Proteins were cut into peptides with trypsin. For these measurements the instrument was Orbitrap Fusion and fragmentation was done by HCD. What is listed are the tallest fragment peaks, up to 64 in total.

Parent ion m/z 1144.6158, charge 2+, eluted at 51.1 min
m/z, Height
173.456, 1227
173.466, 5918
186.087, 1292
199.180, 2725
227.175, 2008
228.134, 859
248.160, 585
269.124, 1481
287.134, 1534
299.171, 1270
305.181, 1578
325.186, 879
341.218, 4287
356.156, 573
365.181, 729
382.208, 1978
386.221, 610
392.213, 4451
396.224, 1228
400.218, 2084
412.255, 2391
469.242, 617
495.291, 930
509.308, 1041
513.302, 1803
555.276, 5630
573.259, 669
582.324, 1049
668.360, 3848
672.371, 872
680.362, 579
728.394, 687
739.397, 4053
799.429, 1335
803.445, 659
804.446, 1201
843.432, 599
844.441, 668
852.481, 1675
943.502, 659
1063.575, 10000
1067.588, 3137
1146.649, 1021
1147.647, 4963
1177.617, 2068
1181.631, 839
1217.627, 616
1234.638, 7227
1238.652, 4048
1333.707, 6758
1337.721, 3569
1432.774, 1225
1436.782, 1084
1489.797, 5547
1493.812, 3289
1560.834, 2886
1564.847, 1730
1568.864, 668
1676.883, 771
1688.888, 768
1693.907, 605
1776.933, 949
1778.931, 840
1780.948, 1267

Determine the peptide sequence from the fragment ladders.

Precursor m/z = 1144.6158, charge = 2+, neutral mass = 2287.217 Da.

Take water plus a proton (19.018) as the start and read the y series from the C-terminus:
y2 248.160: +229.142 = a gap consistent with K + T
y3 305.181: +57.021 = G
y4 392.213: +87.032 = S
y5 555.276: +163.063 = Y
y6 668.360: +113.084 = L/I
y7 739.397: +71.037 = A
y8 852.481: +113.084 = L/I
y10 1063.575: +211.094 = a gap consistent with N + P
y11 1177.617: +114.042 = N
y12 1234.638: +57.021 = G
y13 1333.707: +99.069 = V
y14 1432.774: +99.067 = V
y15 1489.797: +57.023 = G
y16 1560.834: +71.037 = A
y17 1688.888: +128.054 = Q
From: last y ion; to: whole peptide (MH+); difference: 599.34 = an unresolved gap

b series, N-terminal residue first, counted from a proton (1.007):
b2 227.175: +226.168 = a gap consistent with L/I + L/I
b3 341.218: +114.043 = N
b4 412.255: +71.037 = A
b5 513.302: +101.047 = T
b7 728.394: +215.092 = a gap consistent with N + T, or Q + S
b8 799.429: +71.035 = A

Between the cleavages of b 513.302 and y 1688.888, by the precursor mass: 87.04 = S

That gives <gap 226.168>NATSQAGVVGN<gap 211.094>LALYSG<gap 229.142>; these steps do not settle the rest. L is written for L/I.

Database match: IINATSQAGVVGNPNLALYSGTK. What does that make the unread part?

II accounts for the 226.168 gap (calc. 226.168).
PN accounts for the 211.094 gap (calc. 211.096).
TK accounts for the 229.142 gap (calc. 229.143).
The peptide's calculated mass is 2287.217 Da.

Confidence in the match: near certain, 99%
What each peak is: 1063.58 [y10], 1234.64 [y12], 1333.71 [y13], 555.28 [y5], 1489.80 [y15], 392.21 [y4], 341.22 [b3], 739.40 [y7], 668.36 [y6], 1560.83 [y16], 199.18 [a2], 412.26 [b4], 400.22 [int(INAT)], 1177.62 [y11], 227.18 [b2], 513.30 [b5], 852.48 [y8], 305.18 [y3], 287.13 [int(NAT)], 269.12 [int(GNP)], 799.43 [b8], 186.09 [int(NA)], 299.17 [int(INA)], 396.22 [int(PNLA)], 1432.77 [y14], 582.32 [b6-H2O], 509.31 [int(PNLAL)], 495.29 [b5-H2O], 325.19 [int(PNL)], 672.37 [int(PNLALY)], 228.13 [int(IN)], 1688.89 [y17], 728.39 [b7], 248.16 [y2]